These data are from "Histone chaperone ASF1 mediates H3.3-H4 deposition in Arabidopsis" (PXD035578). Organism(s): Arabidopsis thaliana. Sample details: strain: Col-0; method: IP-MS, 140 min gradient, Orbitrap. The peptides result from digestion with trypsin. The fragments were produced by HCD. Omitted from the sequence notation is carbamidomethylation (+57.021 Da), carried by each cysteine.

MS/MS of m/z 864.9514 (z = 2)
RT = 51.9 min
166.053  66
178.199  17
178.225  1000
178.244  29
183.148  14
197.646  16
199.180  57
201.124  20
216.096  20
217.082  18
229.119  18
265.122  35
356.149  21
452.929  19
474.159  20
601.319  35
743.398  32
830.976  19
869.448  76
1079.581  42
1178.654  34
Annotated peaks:
ion	m/z
y1 +M[+15.9949]	166.053
y2 +V	265.122
b10	869.448
b12 +PI	1079.581
b13 +V	1178.654
y2-CH4SO	201.124
Ranked matches: {"KNGSAAPATAPIVQASVM[+15.9949]": 0.90}
Monoisotopic mass: 1727.8876 Da | Matched intensity: 17% | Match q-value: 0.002 | Neutral mass: 1727.888 Da | Residues the ladder does not order: K1-A10, P11-I12, Q14-S16